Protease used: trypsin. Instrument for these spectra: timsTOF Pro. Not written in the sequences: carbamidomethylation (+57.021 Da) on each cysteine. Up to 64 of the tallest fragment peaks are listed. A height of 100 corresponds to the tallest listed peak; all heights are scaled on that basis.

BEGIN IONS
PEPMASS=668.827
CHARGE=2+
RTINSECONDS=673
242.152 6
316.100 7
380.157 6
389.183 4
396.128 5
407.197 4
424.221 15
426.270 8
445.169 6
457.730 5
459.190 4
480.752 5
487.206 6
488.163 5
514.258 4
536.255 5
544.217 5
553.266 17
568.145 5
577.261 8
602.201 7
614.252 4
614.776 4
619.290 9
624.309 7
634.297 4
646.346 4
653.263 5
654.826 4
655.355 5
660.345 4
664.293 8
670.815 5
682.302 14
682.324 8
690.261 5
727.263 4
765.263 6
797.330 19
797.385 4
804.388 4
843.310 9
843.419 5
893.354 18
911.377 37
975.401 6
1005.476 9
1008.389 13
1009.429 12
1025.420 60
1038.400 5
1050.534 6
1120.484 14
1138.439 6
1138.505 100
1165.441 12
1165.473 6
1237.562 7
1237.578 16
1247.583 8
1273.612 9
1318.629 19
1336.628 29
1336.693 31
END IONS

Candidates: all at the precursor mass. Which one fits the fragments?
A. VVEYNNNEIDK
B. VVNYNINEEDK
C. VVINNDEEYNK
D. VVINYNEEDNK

C, VVINNDEEYNK.

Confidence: confident, 99%
Fragment assignments: y3-NH3 = 407.197; y3 = 424.221; b4 = 426.270; internal NDEE = 488.163; y4 = 553.266; y10++ = 619.290; y5-H2O = 664.293; y5 = 682.302; y6 = 797.330; y7-H2O = 893.354; y7 = 911.377; y8-NH3 = 1008.389; y8 = 1025.420; y9-H2O = 1120.484; y9 = 1138.505; y10 = 1237.562